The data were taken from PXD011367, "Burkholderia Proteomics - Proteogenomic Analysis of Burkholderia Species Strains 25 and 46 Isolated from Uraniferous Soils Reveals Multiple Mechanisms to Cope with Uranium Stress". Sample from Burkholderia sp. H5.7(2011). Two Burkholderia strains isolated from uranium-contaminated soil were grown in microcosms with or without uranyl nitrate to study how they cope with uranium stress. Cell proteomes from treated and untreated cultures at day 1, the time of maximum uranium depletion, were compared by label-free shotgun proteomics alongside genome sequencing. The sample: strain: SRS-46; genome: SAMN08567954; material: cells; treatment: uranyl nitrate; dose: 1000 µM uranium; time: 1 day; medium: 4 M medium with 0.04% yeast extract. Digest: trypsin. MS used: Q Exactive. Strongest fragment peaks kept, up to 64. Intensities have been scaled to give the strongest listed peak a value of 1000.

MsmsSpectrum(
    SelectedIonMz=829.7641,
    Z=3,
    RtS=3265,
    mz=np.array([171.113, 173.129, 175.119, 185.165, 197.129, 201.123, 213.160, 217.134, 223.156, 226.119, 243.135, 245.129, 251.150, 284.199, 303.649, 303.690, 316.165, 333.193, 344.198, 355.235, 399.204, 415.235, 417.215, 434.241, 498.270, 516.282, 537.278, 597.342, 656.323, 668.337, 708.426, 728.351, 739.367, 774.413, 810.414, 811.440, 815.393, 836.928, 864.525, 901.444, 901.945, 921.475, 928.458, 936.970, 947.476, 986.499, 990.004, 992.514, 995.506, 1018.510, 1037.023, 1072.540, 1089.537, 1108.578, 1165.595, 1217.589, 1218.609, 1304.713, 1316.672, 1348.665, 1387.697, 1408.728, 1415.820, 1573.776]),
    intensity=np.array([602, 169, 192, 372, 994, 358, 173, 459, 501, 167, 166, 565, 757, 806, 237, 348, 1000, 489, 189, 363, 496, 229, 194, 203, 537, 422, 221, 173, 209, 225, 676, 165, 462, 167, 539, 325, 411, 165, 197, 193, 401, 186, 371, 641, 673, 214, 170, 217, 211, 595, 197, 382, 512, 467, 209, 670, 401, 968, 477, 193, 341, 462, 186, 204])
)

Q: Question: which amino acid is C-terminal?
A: K = lysine.

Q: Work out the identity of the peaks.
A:
y2 +WK: 333.193
y3 +T: 434.241
y5 +YA: 668.337
y6 +A: 739.367
y7 +A: 810.414
y8 +H: 947.476
y9 +A: 1018.510
y10 +A: 1089.537
y11 +Q: 1217.589
y12 +V: 1316.672
y13 +A: 1387.697
y15 +DA: 1573.776
y16++ +V: 836.928
y17++ +E: 901.444
y18++ +A: 936.970
y19++ +V: 986.499
y20++ +T: 1037.023
y21++ +A: 1072.540
b2 +VP: 197.129
b3 +F: 344.198
b4 +A: 415.235
b5 +T: 516.282
y2-NH3: 316.165
y3-NH3: 417.215
y18-NH3++: 928.458
b5-H2O: 498.270
b6-H2O: 597.342
b19-NH3++: 901.945
internal VA: 171.113
internal TV-CO: 173.129
internal TV: 201.123
internal PF-CO: 217.134
internal PF: 245.129

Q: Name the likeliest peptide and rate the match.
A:
1. VPFATVAEVDAAVQAAHAAYATWK [firm, 99%]

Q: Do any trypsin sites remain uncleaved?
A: None.

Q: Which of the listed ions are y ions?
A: y2, y3, y5, y6, y7, y8, y9, y10, y11, y12, y13, y15, y16, y17, y18, y19, y20 and y21.

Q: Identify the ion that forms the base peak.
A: The identity of the m/z 316.165 peak is y2-NH3: the last 2 residues (WK), charge 1+ after loss of ammonia.

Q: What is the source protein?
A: methylmalonate-semialdehyde dehydrogenase (CoA acylating) (mmsA, A0ABM6P0K4, Burkholderia cepacia), residues 47 to 70; it is shared, with other genes numbering 3.